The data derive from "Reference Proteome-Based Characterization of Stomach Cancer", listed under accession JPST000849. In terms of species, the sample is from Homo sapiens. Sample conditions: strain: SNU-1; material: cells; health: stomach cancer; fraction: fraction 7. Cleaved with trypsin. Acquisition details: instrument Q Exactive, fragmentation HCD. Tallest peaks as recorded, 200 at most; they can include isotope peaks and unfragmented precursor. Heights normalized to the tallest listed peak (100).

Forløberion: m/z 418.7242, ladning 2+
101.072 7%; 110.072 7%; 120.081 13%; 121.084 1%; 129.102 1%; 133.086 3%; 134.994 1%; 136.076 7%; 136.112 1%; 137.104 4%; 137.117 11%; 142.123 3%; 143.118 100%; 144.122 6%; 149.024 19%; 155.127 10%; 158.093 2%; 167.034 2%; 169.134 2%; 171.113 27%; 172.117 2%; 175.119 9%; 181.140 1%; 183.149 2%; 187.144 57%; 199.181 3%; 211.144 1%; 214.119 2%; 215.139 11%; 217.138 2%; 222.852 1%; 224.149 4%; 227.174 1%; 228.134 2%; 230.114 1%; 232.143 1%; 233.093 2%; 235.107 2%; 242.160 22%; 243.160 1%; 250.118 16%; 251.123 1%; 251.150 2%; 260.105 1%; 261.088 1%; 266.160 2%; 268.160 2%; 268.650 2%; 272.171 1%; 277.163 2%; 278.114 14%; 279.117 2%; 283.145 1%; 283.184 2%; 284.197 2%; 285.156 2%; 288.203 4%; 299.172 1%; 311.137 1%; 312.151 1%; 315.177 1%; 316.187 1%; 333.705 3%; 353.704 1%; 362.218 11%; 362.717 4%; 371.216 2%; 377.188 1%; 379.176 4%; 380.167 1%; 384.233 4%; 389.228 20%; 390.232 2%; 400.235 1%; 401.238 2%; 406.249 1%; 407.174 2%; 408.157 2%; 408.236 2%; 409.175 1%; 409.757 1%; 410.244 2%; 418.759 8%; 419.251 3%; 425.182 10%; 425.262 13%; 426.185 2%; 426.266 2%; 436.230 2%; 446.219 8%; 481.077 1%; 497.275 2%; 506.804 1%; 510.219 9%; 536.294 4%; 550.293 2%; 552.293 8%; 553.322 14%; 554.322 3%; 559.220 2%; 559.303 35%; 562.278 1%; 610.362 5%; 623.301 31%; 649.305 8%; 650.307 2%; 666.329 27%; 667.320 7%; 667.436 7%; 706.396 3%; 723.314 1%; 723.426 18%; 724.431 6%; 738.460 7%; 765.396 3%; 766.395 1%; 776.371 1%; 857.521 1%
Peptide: AVNYFSK[+8.0142]
Posterior probability: 99%
Could also be: none in contention
Mods: a heavy SILAC label on K7 | Elemental formula: C33[13C]6H57N7[15N]2O11 | Calculated mass: 835.4320 Da | Error: +2.3 ppm | Matched intensity: 39% | Bonds covered: 6 of 6 | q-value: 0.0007 | Protein: Clathrin heavy chain 1 (CLTC, Q00610) | Location: 1435-1441 | Protein's organism: Homo sapiens | Order taken from the database: none
Assignments: {"155.127": "y1", "242.160": "y2", "389.228": "y3", "552.293": "y4", "666.329": "y5", "765.396": "y6", "171.113": "b2", "285.156": "b3", "137.117": "y1-H2O", "224.149": "y2-H2O", "371.216": "y3-H2O", "649.305": "y5-NH3", "143.118": "a2", "425.182": "int. NYF", "120.081": "imm F", "136.076": "imm Y", "121.084": "imm F 13C", "144.122": "a2 13C", "172.117": "b2 13C", "243.160": "y2 13C", "390.232": "y3 13C", "426.185": "int. NYF 13C", "650.307": "y5-NH3 13C", "766.395": "y6 13C"}